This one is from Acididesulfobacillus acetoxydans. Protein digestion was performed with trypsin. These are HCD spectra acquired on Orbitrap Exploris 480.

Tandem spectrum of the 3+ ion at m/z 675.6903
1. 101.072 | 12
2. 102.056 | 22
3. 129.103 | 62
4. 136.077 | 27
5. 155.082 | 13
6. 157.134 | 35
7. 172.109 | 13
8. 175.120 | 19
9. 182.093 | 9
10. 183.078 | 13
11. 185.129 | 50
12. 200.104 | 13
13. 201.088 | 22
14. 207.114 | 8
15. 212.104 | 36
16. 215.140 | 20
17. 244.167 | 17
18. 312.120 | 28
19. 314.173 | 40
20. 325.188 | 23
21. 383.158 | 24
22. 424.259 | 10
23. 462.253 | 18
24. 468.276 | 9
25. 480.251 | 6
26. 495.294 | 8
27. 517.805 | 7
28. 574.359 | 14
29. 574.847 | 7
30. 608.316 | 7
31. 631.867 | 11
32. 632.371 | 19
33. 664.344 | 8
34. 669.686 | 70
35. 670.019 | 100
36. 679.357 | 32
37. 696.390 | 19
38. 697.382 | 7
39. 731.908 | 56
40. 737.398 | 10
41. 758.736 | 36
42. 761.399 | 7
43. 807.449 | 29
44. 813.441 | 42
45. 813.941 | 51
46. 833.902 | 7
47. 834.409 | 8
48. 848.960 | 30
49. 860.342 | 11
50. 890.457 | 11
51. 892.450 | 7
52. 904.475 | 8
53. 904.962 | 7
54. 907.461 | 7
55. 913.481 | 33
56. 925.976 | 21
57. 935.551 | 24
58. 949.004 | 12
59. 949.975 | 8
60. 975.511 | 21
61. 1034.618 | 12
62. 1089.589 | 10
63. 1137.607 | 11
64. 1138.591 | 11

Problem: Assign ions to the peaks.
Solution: y1 +R (175.120), y4 +AYA (480.251), y5 +Q (608.316), y6 +A (679.357), y7 +K (807.449), y8 +K (935.551), y8 2+ (468.276), y9 +V (1034.618), y9 2+ (517.805), y10 2+ +I (574.359), y11 2+ +D (631.867), y12 2+ +E (696.390), y13 2+ +A (731.908), y14 2+ +Y (813.441), y15 2+ +A (848.960), y16 2+ +E (913.481), y17 2+ +A (949.004), b2 +QA (200.104), b16 2+ (890.457), b17 2+ +A (925.976), y16-H2O 2+ (904.475), y16-NH3 2+ (904.962), b2-H2O (182.093), b2-NH3 (183.078), b3-NH3 (312.120), b4-NH3 (383.158), b8-H2O (860.342), a1 (101.072), a2 (172.109), p-H2O 3+ (669.686), p-NH3 3+ (670.019), int. AE (201.088), immonium E (102.056), immonium Y (136.077), y14 2+ iso1 (813.941)

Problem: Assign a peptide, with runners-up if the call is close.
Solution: QAEAYAEDIVKKAQAYAR (99%)

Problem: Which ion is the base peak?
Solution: m/z 670.019 corresponds to p-NH3 3+, i.e. the whole peptide after loss of ammonia.